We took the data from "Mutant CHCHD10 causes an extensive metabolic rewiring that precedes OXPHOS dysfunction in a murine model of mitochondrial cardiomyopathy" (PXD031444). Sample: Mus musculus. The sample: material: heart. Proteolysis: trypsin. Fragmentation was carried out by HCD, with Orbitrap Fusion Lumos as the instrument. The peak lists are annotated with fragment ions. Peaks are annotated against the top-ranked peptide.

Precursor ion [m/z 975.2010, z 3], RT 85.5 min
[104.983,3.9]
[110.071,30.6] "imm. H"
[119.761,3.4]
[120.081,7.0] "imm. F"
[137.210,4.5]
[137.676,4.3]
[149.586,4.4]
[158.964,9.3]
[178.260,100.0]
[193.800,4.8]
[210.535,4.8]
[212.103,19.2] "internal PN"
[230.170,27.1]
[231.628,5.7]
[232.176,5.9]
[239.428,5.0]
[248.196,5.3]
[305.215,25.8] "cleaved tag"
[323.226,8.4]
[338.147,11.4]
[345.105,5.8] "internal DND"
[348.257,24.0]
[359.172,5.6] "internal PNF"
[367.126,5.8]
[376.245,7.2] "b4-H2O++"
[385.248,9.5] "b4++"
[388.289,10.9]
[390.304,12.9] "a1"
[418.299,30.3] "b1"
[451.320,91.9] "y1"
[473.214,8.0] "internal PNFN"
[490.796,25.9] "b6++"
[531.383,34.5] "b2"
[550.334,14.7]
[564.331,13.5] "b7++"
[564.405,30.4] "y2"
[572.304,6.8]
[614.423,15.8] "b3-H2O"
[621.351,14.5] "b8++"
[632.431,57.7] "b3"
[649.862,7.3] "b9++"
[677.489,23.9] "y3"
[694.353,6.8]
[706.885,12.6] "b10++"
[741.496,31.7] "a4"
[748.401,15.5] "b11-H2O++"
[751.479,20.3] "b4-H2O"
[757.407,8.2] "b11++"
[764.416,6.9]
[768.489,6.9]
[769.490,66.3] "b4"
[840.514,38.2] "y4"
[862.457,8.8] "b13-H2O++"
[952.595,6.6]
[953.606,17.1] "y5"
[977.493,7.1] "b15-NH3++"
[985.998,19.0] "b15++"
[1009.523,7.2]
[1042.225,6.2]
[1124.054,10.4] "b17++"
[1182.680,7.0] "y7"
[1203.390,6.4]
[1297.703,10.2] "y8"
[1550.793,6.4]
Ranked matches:
#1 [TMTpro]-IITHPNFNGNTLDNDIM[Dioxidation]LIK[TMTpro] (90%)
Modified residues: a TMTpro tag on the N-terminus, dioxidation on M17 and a TMTpro tag on K20; Formula: C117[13C]14H213N29[15N]4O39S; Theoretical neutral mass: 2922.5770 Da; Error: +1.4 ppm; Share of listed intensity explained: 70%; Protein: Trypsin (P00761); Protein positions: 78-97; Taxon: Sus scrofa; Measured neutral mass: 2922.581 Da